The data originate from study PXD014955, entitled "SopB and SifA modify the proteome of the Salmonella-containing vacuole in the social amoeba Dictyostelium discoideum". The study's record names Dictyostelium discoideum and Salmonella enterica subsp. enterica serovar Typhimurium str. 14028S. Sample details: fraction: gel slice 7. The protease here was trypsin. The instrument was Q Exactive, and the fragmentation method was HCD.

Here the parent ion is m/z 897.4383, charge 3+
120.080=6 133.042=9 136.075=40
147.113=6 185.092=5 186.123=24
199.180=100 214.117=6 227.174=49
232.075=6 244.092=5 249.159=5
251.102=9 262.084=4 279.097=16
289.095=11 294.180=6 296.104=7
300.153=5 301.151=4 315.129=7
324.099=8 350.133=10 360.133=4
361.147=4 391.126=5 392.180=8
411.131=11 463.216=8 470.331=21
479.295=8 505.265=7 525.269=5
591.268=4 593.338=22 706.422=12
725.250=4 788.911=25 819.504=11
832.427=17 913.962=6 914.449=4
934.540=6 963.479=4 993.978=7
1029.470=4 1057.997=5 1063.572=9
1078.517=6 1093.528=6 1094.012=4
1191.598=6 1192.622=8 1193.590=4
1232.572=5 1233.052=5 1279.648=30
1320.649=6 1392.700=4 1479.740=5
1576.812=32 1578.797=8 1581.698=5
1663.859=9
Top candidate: IIYDAGAC[+57.0215]YSPSISEEDLINK[+57.0215]FK, 90%
PTMs: carbamidomethylation on C8 and carbamidomethylation on K21; Molecular formula: C120H184N28O40S; Intensity explained: 78%; Precursor neutral mass: 2689.293 Da; Order not fixed by the main ion series: Y3-D4, G6-A7, S12-I13
Peaks accounted for: immonium F (120.080), immonium C(cam) (133.042), immonium Y (136.075), y1 (147.113), int(SP) (185.092), a2 (199.180), b2 (227.174), int(AC[+57.0215]) (232.075), int(DAG) (244.092), int(YS) (251.102), int(YD) (279.097), int(GAC[+57.0215]) (289.095), y2 (294.180), int(C[+57.0215]Y-CO) (296.104), int(DAGA) (315.129), int(C[+57.0215]Y) (324.099), int(YDA) (350.133), int(AGAC[+57.0215]) (360.133), int(IYD) (392.180), int(C[+57.0215]YS) (411.131), int(IYDA) (463.216), y3 (479.295), b4 (505.265), y4 (593.338), y5 (706.422), y13++ (788.911), y6 (819.504), y14++ (832.427), y15++ (913.962), y7 (934.540), y16++ (993.978), y18++ (1057.997), y8 (1063.572), y19++ (1093.528), y9 (1192.622), y21++ (1232.572), y10 (1279.648), y12 (1479.740), y13 (1576.812), y14 (1663.859)